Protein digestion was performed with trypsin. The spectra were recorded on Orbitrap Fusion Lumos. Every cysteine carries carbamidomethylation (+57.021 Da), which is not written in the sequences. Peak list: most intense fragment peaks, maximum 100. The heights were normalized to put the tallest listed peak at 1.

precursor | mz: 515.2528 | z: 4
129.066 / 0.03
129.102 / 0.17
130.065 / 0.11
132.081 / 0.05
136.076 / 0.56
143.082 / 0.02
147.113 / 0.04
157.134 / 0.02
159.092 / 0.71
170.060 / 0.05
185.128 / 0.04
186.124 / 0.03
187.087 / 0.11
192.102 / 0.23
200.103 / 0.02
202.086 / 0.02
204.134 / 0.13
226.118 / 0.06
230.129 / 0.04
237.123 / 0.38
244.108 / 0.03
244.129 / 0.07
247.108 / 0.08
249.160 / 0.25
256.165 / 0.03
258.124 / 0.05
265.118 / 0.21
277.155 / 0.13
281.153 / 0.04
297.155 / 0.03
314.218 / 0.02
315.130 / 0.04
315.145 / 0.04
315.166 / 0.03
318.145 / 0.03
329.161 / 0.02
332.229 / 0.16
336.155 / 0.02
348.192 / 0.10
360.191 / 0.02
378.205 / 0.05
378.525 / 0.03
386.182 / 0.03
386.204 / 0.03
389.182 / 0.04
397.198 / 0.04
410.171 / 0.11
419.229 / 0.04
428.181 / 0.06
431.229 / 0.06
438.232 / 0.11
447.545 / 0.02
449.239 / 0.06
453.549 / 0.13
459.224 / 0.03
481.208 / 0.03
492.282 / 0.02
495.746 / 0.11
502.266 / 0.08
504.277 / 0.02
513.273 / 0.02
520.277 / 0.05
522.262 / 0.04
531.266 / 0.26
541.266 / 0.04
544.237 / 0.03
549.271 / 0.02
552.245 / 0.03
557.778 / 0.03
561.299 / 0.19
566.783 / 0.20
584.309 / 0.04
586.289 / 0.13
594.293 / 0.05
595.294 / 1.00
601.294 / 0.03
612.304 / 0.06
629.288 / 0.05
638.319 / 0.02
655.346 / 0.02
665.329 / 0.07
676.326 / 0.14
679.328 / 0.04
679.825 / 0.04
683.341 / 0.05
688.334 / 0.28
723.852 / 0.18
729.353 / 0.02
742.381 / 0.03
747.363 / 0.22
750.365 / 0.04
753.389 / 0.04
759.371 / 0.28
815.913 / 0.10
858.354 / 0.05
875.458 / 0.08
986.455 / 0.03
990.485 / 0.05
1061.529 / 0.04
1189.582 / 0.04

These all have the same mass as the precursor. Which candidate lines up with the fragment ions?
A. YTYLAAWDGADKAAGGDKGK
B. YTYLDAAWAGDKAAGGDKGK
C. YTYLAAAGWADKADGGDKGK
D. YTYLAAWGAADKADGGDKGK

Candidate D, YTYLAAWGAADKADGGDKGK. Ion matches (b and y): 19 for A, 12 for B, 24 for C and 28 for D.

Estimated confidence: confident
Fragment annotation: 129.07 is GA internal, 129.10 is y1-H2O, 136.08 is Y immonium, 143.08 is AA internal, 147.11 is y1, 157.13 is LA-CO internal, 159.09 is W immonium, 185.13 is LA internal, 186.12 is y2-H2O, 200.10 is GAA internal, 204.13 is y2, 230.13 is AW-CO internal, 237.12 is a2, 244.11 is WG internal, 244.13 is y5-NH3^2+, 247.11 is b2-H2O, 249.16 is YL-CO internal, 256.17 is LAA internal, 258.12 is AW internal, 265.12 is b2, 277.16 is YL internal, 281.15 is y6^2+, 314.22 is y3-H2O, 315.13 is GAAD internal, 315.15 is AWG internal, 315.17 is ADK internal, 329.16 is AAW internal, 332.23 is y3, 348.19 is YLA internal, 360.19 is TYL-H2O internal, 378.21 is TYL internal, 386.18 is AAWG internal, 386.20 is AADK internal, 397.20 is y13^3+, 410.17 is b3-H2O, 419.23 is YLAA internal, 428.18 is b3, 438.23 is y9^2+, 449.24 is TYLA internal, 459.22 is y14^3+, 495.75 is y10^2+, 504.28 is y5, 513.27 is a4, 522.26 is y11-H2O^2+, 531.27 is y11^2+, 541.27 is b4, 557.78 is y12-H2O^2+, 561.30 is y6, 566.78 is y12^2+, 584.31 is a5, 586.29 is y13-H2O^2+, 594.29 is b5-H2O, 595.29 is y13^2+, 612.30 is b5, 655.35 is a6, 665.33 is b6-H2O, 676.33 is y7, 679.33 is y14-H2O^2+, 679.83 is y14-NH3^2+, 683.34 is b6, 688.33 is y14^2+, 723.85 is y15^2+, 729.35 is y8-H2O, 747.36 is y8, 750.37 is y16-H2O^2+, 759.37 is y16^2+, 815.91 is y17^2+, 875.46 is y9, 990.49 is y10, 1061.53 is y11, 1189.58 is y13